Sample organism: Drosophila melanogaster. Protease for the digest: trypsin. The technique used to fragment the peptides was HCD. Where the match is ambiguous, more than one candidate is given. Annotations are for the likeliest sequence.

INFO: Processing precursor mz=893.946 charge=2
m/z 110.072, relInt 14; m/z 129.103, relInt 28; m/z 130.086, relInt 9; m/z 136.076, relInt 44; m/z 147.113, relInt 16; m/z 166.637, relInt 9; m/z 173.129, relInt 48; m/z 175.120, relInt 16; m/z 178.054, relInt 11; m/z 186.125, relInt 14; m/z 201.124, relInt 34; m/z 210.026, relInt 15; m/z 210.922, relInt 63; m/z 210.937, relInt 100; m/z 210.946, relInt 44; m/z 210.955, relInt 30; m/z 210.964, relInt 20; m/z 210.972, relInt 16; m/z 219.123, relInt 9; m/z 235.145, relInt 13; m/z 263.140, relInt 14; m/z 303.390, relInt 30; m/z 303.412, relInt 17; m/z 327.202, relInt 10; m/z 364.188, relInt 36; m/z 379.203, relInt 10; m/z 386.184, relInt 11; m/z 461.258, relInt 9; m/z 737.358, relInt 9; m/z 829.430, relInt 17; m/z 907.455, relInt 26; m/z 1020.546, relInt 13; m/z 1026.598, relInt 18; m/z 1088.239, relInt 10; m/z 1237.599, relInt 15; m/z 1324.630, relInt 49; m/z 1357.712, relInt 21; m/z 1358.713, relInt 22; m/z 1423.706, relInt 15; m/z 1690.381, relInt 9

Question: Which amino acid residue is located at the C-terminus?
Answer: That is lysine (K).

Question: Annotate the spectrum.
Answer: y12 at 1324.63 | a2 at 173.13 | imm(Y) at 136.08 | b3 at 364.19 | b2 at 201.12 | y1-H2O at 129.10 | y8 at 907.46 | y1 at 147.11 | y13 at 1423.71 | y11 at 1237.60 | y9 at 1020.55 | y3 at 379.20 | y1-NH3 at 130.09 | y6 at 737.36

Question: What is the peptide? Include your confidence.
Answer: TVYVSGC[Carbamidomethyl]LGLDKDTMK - 0.99

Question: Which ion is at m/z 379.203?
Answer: The peak at m/z 379.203 belongs to y3, i.e. the last 3 residues (TMK), charge 1+.

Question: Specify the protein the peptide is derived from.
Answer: RutC family protein UK114 (UK114, Q9V3W0), residues 30 to 45.

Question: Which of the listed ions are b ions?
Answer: b2 and b3.

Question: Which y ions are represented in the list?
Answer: y1, y3, y6, y8, y9, y11, y12 and y13.